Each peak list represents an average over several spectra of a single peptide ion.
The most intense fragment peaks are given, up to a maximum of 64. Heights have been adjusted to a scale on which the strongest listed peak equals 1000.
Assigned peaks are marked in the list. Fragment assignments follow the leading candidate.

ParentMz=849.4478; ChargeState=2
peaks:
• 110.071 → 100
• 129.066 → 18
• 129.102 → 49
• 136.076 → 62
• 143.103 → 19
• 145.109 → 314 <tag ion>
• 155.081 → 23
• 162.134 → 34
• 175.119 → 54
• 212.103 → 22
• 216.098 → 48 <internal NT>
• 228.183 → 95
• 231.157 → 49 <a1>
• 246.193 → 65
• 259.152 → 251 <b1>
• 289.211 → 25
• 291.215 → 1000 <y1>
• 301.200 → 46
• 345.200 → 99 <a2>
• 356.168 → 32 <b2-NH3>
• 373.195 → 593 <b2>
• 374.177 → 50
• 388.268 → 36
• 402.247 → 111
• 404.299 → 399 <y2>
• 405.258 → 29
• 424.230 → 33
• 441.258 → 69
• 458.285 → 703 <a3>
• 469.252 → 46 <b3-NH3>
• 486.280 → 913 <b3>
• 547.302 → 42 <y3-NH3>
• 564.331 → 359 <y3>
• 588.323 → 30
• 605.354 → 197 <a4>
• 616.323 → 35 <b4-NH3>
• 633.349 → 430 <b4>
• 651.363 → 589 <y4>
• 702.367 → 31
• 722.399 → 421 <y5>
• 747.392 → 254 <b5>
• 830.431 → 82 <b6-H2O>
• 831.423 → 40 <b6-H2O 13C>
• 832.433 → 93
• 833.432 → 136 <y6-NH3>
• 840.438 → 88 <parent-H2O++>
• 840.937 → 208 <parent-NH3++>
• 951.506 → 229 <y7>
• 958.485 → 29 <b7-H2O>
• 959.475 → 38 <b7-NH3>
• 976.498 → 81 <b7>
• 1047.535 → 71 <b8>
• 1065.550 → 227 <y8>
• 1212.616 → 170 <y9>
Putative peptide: [iTRAQ4plex]-NNLFNTQASC[Carbamidomethyl]IK[iTRAQ4plex] (99%)
Modifications: an iTRAQ 4-plex tag on the N-terminus, carbamidomethylation on C10 and an iTRAQ 4-plex tag on K12; Elemental formula: C67[13C]6H120N20[15N]2O22S; Calculated mass: 1696.8810 Da; Protein: Surface protein P113 (P113, Q8ILP3); Location: 547-558; Residues the ladder does not order: T6-Q7

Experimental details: The sample analysed here came from Plasmodium falciparum. Precursor fragmentation: HCD.